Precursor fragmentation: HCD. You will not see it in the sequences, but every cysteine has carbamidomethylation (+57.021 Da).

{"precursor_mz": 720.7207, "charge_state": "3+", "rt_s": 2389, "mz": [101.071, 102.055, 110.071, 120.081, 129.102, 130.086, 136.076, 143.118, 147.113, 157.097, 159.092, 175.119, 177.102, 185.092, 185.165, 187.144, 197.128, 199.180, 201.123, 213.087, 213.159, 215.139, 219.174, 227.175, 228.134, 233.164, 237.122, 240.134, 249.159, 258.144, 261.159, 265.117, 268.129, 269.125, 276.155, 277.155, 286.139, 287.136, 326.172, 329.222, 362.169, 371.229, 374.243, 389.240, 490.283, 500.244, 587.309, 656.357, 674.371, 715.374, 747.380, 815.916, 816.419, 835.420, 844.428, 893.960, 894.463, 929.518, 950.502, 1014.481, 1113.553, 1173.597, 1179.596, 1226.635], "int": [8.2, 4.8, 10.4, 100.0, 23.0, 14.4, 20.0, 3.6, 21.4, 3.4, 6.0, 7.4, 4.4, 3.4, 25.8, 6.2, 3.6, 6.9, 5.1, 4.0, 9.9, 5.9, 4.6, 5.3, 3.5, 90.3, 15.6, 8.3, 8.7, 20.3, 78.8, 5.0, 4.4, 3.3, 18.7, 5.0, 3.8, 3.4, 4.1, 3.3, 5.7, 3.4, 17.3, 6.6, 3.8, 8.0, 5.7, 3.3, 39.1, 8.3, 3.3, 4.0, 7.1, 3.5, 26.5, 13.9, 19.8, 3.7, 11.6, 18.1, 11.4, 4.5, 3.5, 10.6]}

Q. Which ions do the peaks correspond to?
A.
120.081	imm. F
233.164	a2
261.159	b2
674.371	y6
844.428	y15^2+
185.165	LV-CO internal
129.102	y1-H2O
147.113	y1
258.144	y2-H2O
894.463	y16^2+ M+1
276.155	y2
374.243	b3
130.086	y1-NH3
893.960	y16^2+
950.502	y17^2+
213.159	LV internal
101.071	imm. Q
500.244	DLRD internal
816.419	y14^2+ M+1
199.180	LL-CO internal
389.240	y3
187.144	TI-CO internal
215.139	TI internal
587.309	y10^2+
227.175	LL internal
102.055	imm. E
268.129	PST-H2O internal
815.916	y14^2+
213.087	DP internal
286.139	PST internal
490.283	y4
197.128	TI-H2O internal
835.420	y15-H2O^2+
185.092	PS internal
157.097	VG internal
371.229	y3-H2O
287.136	GTQ internal
656.357	y6-H2O
269.125	GTQ-H2O internal

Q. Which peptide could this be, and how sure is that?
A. FLLVGTQIDLRDDPSTIEK (99%)

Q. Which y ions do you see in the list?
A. y1, y2, y3, y4, y6, y10, y14, y15, y16 and y17.

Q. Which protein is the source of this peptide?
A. Cell division control protein 42 homolog (CDC42, P60953), residues 110 to 128.

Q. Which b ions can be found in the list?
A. b2 and b3.